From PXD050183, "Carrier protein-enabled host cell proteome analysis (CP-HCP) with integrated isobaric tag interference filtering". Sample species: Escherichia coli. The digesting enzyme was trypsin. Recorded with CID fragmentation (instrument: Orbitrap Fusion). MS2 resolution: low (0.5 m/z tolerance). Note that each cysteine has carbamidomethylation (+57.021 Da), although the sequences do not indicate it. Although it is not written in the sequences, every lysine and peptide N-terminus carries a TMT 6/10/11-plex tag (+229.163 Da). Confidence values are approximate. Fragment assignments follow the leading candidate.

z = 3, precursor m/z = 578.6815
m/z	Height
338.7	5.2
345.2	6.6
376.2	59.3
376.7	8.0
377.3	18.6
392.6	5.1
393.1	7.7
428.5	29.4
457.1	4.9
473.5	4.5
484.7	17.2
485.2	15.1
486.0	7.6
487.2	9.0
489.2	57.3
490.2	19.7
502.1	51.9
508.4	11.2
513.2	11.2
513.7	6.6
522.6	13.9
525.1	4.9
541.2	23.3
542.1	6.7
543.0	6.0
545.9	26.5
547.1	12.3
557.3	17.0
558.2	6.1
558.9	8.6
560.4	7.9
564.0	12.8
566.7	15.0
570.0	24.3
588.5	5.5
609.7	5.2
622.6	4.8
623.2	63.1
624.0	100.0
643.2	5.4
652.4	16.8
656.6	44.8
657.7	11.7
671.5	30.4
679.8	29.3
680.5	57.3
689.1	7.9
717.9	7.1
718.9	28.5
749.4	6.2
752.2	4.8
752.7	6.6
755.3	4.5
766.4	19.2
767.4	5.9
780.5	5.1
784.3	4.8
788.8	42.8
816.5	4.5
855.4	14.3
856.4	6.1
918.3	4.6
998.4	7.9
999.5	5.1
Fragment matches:
376.2: y1
428.5: b7++
484.7: b8++
487.2: b3
489.2: y2
490.2: y2 isotope
623.2: b10++
652.4: y3
679.8: b11++
749.4: y4-NH3
766.4: y4
784.3: b6
855.4: b7
856.4: b7 isotope
First choice: SGLPQ[Deamidated]AALNYIK 0.90
PTMs: deamidation on Q5; Formula: C74[13C]8H134N16[15N]2O22; Calculated mass: 1733.0129 Da; Precursor error: +5.6 ppm; Explained intensity: 32%; Backbone bonds with an ion: 7 of 11; From protein: Adenylosuccinate synthetase (purA, P0A7D6); Location: 390-401; Order taken from the database: S1-L3, P4-A6